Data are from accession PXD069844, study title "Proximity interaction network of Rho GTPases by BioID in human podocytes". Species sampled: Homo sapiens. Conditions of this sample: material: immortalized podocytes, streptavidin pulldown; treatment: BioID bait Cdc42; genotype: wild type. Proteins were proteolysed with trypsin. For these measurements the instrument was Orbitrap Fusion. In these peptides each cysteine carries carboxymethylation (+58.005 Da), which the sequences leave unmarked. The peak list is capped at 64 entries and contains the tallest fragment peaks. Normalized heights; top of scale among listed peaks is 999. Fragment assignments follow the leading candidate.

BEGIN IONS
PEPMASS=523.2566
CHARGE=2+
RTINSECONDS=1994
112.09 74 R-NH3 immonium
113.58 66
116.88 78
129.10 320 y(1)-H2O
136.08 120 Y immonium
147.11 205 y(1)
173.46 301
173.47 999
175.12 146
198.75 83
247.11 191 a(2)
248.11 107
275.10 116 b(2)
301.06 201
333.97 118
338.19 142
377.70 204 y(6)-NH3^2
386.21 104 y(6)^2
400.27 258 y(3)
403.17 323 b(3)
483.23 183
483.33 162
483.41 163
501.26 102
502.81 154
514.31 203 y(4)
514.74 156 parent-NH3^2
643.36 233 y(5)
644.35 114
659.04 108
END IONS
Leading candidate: [Gln->pyro-Glu]-QYQENPRK (99%)
Modifications: cyclisation to pyroglutamate on the N-terminus
Elemental formula: C45H68N14O15
Monoisotopic mass: 1044.4989 Da
Mass error: -0.2 ppm
Bond coverage: 5 of 7
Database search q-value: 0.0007
Precursor neutral mass: 1044.499 Da